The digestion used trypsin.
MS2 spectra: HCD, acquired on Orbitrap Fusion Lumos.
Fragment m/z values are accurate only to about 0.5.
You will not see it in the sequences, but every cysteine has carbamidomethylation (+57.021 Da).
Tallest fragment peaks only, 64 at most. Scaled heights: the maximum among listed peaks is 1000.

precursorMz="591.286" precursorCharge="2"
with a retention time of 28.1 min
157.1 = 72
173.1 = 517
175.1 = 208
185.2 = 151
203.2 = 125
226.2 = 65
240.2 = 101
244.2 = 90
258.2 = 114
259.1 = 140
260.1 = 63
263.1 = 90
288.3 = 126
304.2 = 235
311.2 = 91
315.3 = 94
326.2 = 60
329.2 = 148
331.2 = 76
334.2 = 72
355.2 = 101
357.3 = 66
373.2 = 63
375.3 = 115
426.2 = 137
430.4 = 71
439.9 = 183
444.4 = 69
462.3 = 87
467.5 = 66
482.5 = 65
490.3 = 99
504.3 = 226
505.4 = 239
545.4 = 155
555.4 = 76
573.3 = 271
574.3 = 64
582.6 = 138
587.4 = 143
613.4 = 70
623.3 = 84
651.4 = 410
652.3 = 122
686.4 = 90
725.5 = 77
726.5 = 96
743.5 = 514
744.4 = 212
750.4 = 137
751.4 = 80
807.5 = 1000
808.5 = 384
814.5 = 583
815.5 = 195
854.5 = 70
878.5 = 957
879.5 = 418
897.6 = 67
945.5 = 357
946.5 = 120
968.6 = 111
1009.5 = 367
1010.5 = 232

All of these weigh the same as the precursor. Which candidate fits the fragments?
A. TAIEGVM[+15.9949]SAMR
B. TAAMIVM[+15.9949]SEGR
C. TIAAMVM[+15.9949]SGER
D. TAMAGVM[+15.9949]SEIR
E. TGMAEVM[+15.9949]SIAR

Select D (TAMAGVM[+15.9949]SEIR).

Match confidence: 0.99
Fragment ions:
ion	m/z
y1	175.1
y2	288.3
y4	504.3
y5	651.4
y5++	326.2
y6	750.4
y7	807.5
y8	878.5
y8++	439.9
y9	1009.5
y9++	505.4
b2	173.1
b3	304.2
b4	375.3
b4-H2O	357.3
prec-H2O++	582.6
y5 isotope	652.3
y6 isotope	751.4
y7 isotope	808.5
y8 isotope	879.5
y9 isotope	1010.5